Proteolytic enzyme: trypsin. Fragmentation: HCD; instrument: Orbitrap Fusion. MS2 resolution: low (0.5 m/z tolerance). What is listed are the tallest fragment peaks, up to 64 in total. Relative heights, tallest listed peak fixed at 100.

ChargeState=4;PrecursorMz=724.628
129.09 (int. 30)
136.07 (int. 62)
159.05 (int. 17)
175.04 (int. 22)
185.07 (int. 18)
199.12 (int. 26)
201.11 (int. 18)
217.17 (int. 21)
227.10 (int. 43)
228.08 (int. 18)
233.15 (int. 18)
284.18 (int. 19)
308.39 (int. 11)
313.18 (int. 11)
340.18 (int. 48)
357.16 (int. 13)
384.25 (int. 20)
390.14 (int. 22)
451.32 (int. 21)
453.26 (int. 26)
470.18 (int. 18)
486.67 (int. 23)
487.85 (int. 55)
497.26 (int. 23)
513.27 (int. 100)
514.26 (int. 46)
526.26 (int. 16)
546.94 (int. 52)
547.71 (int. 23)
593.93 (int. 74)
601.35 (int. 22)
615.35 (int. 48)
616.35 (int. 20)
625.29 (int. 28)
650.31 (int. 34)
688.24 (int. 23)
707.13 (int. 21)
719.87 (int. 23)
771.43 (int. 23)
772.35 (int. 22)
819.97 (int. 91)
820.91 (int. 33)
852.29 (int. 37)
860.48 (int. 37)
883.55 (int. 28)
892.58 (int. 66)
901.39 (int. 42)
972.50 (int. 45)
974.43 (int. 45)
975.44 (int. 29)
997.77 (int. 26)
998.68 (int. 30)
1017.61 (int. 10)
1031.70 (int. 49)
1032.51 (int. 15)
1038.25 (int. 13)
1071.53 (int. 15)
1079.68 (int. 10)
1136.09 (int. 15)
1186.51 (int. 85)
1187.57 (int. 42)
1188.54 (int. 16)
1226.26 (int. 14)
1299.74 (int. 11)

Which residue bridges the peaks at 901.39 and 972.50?
The gap equals 71.11 and corresponds to alanine (A), which has a residue mass of 71.04.

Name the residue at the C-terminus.
Residue: arginine (R).

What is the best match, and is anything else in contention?
SPAGAIQFEAVDAPEIIPDPFDPSKKR - confident

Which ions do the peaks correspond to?
y1 175.04; b2 185.07; y5++ 308.39; b4 313.18; b5 384.25; b9++ 451.32; b10++ 486.67; y8++ 487.85; b6 497.26; y14+++ 546.94; y10++ or b12++ 593.93; y5 615.35; y5 M+1 616.35; b7 625.29; y11++ 650.31; y12++ 707.13; y13++ 771.43; y14++ 819.97; b9 901.39; b10 972.50; y8 974.43; y8 M+1 975.44; b11 1071.53; y20++ 1136.09; b12 or y10 1186.51; y11 1299.74

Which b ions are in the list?
b2, b4, b5, b6, b7, b9, b10 and b11.